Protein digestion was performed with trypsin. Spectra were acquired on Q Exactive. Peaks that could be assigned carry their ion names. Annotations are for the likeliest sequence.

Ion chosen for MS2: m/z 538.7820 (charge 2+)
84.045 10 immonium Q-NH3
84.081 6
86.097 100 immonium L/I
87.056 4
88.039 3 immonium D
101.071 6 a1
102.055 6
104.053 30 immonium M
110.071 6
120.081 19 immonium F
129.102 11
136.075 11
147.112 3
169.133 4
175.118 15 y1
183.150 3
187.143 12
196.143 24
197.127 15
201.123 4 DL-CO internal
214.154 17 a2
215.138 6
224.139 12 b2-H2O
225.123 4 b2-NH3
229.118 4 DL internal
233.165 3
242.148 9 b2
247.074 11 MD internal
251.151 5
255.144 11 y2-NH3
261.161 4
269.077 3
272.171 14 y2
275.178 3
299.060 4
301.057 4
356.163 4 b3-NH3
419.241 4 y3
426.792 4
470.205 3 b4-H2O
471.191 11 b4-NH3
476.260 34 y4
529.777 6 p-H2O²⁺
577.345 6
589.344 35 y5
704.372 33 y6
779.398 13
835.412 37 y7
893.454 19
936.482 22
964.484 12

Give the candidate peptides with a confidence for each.
QLMDLGFPR
Match confidence: confident
Could also be: none

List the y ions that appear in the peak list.
y1, y2, y3, y4, y5, y6 and y7.

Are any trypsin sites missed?
None.